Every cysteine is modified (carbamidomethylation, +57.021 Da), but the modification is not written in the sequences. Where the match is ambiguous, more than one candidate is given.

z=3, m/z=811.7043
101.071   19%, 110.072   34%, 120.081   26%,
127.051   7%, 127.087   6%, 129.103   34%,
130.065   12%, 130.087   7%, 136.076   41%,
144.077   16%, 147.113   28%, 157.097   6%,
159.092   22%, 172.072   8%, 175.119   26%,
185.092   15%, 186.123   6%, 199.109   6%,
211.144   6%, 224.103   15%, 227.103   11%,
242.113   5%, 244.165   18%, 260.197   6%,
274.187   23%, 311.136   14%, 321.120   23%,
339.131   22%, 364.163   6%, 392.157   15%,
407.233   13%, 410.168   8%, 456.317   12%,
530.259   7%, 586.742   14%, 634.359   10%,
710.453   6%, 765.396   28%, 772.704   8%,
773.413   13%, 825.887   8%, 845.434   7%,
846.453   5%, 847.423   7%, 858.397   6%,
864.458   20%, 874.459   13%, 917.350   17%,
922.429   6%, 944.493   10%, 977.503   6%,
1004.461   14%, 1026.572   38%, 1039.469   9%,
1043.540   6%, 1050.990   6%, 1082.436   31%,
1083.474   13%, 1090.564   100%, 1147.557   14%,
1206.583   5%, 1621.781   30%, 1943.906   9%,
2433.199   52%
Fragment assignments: 147.113: y_1+ +K; 260.197: y_2+ +L; 407.233: y_3+ +M[+15.9949]; 634.359: y_5+ +NL; 765.396: y_6+ +M; 1090.564: y_9+ +PEV; 172.072: b_2+ +NG; 129.103: y_1-H2O+; 130.087: y_1-NH3+; 456.317: y_4-CH4SO+; 1026.572: y_9-CH4SO+; 339.131: b_4-NH3+; 410.168: b_5-NH3+; 144.077: a_2+; 224.103: internal GPS-H2O; 242.113: internal GPS; 101.071: imm(Q); 110.072: imm(H); 120.081: imm(F)
Likeliest peptide: NGPSAFQQHM[+15.9949]NDPEVMNLM[+15.9949]LK (prob. 90%)
Molecular formula: C102H161N29O34S3
Precursor error: -0.5 ppm
Intensity explained: 41%
Backbone bonds with an ion: 7 of 20
Protein match: STI1 domain-containing protein (Tb06.4F7.320, Q585Z8)
Precursor neutral mass: 2432.091 Da
Residues the ladder does not order: N1-G2, P3-D12, P13-V15, N17-L18

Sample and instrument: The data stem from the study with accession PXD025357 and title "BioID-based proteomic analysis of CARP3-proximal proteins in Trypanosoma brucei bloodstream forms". Organism of origin: Trypanosoma brucei. The study asks which proteins lie close to the flagellar tip protein CARP3, which is needed for social motility and tsetse fly salivary gland colonization in Trypanosoma brucei. Sample details: material: cells; time: bloodstream form. Enzymatic digestion was performed using trypsin. The spectra were recorded on Q Exactive. Note that fragments of known charge are reported as if singly charged.